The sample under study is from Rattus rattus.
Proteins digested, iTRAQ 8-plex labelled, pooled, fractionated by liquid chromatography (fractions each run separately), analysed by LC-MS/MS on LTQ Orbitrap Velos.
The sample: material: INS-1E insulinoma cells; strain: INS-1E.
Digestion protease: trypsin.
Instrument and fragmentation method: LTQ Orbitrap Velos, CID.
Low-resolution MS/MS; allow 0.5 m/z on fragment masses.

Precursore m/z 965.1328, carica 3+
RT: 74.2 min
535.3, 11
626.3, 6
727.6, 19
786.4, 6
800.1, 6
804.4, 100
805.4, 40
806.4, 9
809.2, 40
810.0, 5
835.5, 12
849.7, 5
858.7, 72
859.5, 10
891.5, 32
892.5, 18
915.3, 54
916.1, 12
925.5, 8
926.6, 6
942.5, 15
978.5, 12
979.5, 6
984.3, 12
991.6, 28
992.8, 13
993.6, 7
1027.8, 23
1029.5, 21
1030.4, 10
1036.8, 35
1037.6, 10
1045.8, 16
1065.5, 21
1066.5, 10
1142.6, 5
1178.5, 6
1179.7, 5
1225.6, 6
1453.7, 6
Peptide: [+304.2054]-SESGGLGVSM[+15.9949]VEYVLSSSPGDSC[+57.0215]LR
Chance of being right: 90%
Mods: an iTRAQ 8-plex tag on the N-terminus, oxidation on M10 and carbamidomethylation on C23 | Formula: C113[13C]7H197N32[15N]O45S2 | Theoretical neutral mass: 2892.3788 Da | Protein: Pumilio homolog 1 (Pum1, A6ISP6) | Location: 212-236 | Stretches of unproven order: S1-L6, G7-V8, S9-M10, V11-E12, P19-D21, S22-R25
Matched peaks:
535.3, 11 [y4]
626.3, 6 [unknown]
727.6, 19 [b12²⁺]
786.4, 6 [y7-H2O]
800.1, 6 [b13-H2O²⁺]
804.4, 100 [y7]
805.4, 40 [y7 13C]
806.4, 9 [unknown]
809.2, 40 [b13²⁺]
810.0, 5 [unknown]
835.5, 12 [b6]
849.7, 5 [b14-H2O²⁺]
858.7, 72 [b14²⁺]
859.5, 10 [unknown]
891.5, 32 [y8]
892.5, 18 [unknown]
915.3, 54 [b15²⁺]
916.1, 12 [unknown]
925.5, 8 [unknown]
926.6, 6 [unknown]
942.5, 15 [unknown]
978.5, 12 [y9]
979.5, 6 [y9 13C]
984.3, 12 [unknown]
991.6, 28 [b8]
992.8, 13 [b8 13C]
993.6, 7 [unknown]
1027.8, 23 [unknown]
1029.5, 21 [unknown]
1030.4, 10 [unknown]
1036.8, 35 [b18-H2O²⁺]
1037.6, 10 [unknown]
1045.8, 16 [b18²⁺]
1065.5, 21 [y10]
1066.5, 10 [y10 13C]
1142.6, 5 [unknown]
1178.5, 6 [y11]
1179.7, 5 [y11 13C]
1225.6, 6 [b10]
1453.7, 6 [b12]